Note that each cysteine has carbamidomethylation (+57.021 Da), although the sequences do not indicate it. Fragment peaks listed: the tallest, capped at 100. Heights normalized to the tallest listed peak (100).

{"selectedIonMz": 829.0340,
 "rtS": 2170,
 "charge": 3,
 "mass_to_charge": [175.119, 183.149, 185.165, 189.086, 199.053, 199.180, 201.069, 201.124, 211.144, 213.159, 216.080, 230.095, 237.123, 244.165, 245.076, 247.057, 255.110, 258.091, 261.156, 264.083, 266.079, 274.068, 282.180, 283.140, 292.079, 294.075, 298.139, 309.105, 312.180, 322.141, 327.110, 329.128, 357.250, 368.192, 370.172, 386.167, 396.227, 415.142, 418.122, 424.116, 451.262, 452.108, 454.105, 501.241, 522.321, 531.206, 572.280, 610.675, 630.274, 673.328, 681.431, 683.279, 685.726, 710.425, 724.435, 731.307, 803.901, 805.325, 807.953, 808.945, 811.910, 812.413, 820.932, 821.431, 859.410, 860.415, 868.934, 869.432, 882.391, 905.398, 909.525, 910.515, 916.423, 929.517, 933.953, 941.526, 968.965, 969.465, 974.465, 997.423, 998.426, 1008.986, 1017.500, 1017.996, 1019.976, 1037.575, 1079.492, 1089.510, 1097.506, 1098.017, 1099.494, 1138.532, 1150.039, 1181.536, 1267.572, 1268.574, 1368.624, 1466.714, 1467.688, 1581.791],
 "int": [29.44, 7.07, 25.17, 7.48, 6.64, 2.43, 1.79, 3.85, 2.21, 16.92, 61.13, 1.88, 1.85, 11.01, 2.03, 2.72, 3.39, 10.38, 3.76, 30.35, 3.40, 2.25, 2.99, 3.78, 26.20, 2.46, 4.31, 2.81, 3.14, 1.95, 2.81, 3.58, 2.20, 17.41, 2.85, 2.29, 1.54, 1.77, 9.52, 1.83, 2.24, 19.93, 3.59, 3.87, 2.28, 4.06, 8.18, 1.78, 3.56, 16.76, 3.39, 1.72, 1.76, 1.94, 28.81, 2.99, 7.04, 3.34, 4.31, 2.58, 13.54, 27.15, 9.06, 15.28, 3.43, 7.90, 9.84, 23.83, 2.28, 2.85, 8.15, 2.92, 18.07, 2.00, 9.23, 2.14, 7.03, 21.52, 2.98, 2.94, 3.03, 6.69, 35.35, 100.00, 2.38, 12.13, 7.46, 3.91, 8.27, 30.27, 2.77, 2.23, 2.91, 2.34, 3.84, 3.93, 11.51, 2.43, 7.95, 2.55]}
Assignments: 175.119 = y1; 451.262 = y3; 909.525 = y7; 1037.575 = y8; 811.910 = y13²⁺; 868.934 = y14²⁺; 968.965 = y16²⁺; 1017.500 = y17²⁺; 1097.506 = y18²⁺; 292.079 = b2; 452.108 = b3; 860.415 = y14-NH3²⁺; 1008.986 = y17-NH3²⁺; 274.068 = b2-H2O; 264.083 = a2; 424.116 = a3; 298.139 = int PAE; 329.128 = int CPA
Interpretation: CMCPAENPGCRDQPFTILYR - 0.90
Precursor error: -0.2 ppm | Share of listed intensity explained: 25% | From protein: Fibulin-5 (FBLN5, Q9UBX5) | Location: 332-351 | Species: Homo sapiens | Precursor neutral mass: 2484.080 Da | Order taken from the database: C1-M2, A5-E6, P8-D12, P14-I17, L18-Y19

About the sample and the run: Sample source (organism): Homo sapiens. The proteins underwent trypsin digestion. Frag. method: HCD.